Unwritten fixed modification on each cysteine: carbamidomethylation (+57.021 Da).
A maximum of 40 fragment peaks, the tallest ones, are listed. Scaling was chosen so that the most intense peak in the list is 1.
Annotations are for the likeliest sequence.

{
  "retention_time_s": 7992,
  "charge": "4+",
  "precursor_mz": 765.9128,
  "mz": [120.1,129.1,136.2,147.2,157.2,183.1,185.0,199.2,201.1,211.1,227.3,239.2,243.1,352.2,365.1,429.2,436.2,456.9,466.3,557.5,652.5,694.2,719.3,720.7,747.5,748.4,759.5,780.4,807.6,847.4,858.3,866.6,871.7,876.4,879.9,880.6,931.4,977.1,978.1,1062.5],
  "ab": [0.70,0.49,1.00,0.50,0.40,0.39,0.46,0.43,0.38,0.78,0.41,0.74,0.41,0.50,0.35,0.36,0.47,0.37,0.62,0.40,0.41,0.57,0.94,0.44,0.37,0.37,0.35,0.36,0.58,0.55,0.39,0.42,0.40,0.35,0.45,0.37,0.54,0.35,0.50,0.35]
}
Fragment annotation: 147.2 y1+ +K, 365.1 y3+ +SM, 436.2 y4+ +A, 719.3 y7+ +GII, 847.4 y8+ +Q, 747.5 y14++, 239.2 b2+ +(+26)-VL, 352.2 b3+ +L, 807.6 b7+, 858.3 b15++, 129.1 y1-H2O+, 211.1 a2+, 136.2 immonium Y
Ranked matches:
1. (+26)-VLLLDNLSDYIKPGM(ox)SVEAIQGIIASMK | weak, 40%
Precursor neutral mass: 3059.622 Da

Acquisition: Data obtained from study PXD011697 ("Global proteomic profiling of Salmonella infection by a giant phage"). The sample: organism: Salmonella enterica serovar Typhimurium; material: cells; medium: M9CA medium with glucose. The peptides result from digestion with trypsin. Note that the instrument was Orbitrap Fusion Lumos. Fragment tolerance: 0.5 m/z.